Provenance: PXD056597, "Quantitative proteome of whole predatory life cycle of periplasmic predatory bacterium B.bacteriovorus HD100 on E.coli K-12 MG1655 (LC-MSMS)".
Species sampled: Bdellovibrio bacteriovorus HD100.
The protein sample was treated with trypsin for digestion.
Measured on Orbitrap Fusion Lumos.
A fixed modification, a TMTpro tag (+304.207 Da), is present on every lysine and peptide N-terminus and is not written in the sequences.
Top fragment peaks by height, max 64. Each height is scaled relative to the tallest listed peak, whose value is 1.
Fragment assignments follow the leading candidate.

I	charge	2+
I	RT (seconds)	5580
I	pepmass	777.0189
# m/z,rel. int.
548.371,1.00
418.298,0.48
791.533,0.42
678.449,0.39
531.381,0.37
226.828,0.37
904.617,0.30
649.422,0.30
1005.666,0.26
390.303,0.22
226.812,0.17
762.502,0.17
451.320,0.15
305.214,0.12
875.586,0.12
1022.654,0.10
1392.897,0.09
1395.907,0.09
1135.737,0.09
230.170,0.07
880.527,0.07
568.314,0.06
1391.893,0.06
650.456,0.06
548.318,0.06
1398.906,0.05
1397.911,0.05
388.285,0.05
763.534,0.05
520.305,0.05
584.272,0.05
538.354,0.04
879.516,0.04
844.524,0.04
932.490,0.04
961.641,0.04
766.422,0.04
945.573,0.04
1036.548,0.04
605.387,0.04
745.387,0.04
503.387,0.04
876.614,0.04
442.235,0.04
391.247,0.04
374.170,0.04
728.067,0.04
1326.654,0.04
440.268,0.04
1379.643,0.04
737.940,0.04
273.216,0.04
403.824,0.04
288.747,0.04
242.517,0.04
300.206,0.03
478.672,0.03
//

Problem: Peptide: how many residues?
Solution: 8 amino acid residues.

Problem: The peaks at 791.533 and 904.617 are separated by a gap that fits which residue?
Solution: Delta = 113.084; match: leucine or isoleucine (L/I) (residue mass 113.084).

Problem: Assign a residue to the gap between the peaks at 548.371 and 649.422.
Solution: It works out to 101.051, which fits threonine (T) (residue mass 101.048).

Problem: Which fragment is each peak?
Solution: cleaved tag (305.214); a1 (390.303); b1 (418.298); y1 (451.320); a2 (503.387); b2 (531.381); y2 (548.371); y3 (649.422); a3 (650.456); b3 (678.449); y4 (762.502); a4 (763.534); b4 (791.533); y5 (875.586); b5 (904.617); b6 (1005.666); y6 (1022.654); y7 (1135.737)

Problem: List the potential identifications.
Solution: ILFLLTPK
How sure: confident, 99%

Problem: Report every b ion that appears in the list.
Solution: b1, b2, b3, b4, b5 and b6.

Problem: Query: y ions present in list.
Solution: y1, y2, y3, y4, y5, y6 and y7.

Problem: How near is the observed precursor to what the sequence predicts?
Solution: With a calculated m/z of 777.0197, the error comes to -1.1 ppm.

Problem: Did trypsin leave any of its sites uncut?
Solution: No missed sites.